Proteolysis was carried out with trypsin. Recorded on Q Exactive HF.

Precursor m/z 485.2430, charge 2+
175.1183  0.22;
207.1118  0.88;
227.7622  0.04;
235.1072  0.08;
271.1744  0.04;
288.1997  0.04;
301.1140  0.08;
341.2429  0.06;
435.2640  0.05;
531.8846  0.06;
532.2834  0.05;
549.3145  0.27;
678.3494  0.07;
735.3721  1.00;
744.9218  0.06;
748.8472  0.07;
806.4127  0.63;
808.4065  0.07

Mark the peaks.
- y1 +R, 175.1183
- y2 +L, 288.1997
- y3 +F, 435.2640
- y4 +N, 549.3145
- y5 +E, 678.3494
- y6 +G, 735.3721
- y7 +A, 806.4127
- b2 +YA, 235.1072
- y2-17, 271.1744
- y4-17, 532.2834
- a2, 207.1118
- int GEN, 301.1140

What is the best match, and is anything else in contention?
{"YAGENFLR": "secure, 99%"}